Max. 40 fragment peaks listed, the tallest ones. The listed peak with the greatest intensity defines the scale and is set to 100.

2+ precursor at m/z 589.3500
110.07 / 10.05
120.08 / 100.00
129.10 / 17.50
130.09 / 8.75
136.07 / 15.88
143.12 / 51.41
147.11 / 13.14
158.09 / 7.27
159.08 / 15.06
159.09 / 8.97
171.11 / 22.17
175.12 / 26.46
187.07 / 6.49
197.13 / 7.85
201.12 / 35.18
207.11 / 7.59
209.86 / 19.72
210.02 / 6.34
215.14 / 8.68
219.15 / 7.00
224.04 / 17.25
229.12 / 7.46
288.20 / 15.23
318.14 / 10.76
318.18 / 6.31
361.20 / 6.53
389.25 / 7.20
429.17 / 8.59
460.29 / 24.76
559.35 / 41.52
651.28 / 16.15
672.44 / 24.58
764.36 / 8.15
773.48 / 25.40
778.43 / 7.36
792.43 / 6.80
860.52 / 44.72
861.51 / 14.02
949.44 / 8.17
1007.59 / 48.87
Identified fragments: {"120.08": "immonium F", "143.12": "a(2)", "158.09": "y(1)-17", "171.11": "b(2)", "175.12": "y(1)", "197.13": "TL-18 internal", "215.14": "TL internal", "288.20": "y(2)", "318.18": "b(3)", "389.25": "y(3)", "460.29": "y(4)", "559.35": "y(5)", "672.44": "y(6)", "773.48": "y(7)", "860.52": "y(8)", "1007.59": "y(9)"}
Peptide call: AVFSTLVATLR, probability 99%
Molecular formula: C54H92N14O15
Theoretical neutral mass: 1176.6867 Da
Share of listed intensity explained: 62%
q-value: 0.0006
Precursor neutral mass: 1176.685 Da
Order not shown by the fragments: A1-V2

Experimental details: For digestion, trypsin was used. The peptides were measured on Q Exactive HF.